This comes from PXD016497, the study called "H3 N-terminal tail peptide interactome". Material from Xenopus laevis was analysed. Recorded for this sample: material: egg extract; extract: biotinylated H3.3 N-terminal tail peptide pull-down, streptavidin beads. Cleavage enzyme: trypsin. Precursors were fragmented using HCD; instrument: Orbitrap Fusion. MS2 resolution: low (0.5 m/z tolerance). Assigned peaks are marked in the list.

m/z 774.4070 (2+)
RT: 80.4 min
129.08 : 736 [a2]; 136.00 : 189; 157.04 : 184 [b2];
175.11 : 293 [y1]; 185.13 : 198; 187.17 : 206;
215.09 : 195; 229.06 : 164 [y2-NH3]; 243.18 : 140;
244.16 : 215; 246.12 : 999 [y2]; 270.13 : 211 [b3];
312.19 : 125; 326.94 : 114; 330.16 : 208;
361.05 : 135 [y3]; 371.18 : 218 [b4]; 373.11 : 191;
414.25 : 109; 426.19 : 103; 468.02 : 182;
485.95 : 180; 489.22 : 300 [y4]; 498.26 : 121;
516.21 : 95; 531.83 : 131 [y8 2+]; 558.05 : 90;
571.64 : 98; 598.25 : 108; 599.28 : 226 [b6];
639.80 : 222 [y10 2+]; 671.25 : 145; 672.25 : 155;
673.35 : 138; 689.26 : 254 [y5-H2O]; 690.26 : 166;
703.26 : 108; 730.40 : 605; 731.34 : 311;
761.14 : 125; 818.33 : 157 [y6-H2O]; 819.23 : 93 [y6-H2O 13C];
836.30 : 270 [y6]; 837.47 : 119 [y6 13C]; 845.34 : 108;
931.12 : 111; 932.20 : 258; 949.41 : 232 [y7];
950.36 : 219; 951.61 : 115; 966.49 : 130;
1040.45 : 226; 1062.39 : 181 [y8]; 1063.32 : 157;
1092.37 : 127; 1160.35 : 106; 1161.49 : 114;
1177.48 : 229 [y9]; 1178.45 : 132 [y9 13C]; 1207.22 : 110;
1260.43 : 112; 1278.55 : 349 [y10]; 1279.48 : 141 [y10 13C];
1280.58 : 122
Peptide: GVITDILEW(+31.99)KDAR
Match confidence: 0.90
Other candidates: none found
PTMs: dioxidation on W9
Formula: C68H110N18O23
Calculated monoisotopic mass: 1546.7991 Da
Explained intensity: 47%
Cleavages seen: 10 of 12
Protein match: acetyl-CoA carboxylase (LOC108715603, A0A1L8HZX3)
Organism: Xenopus laevis
Measured neutral mass: 1546.799 Da
Order not fixed by the main ion series: G1-V2, E8-W9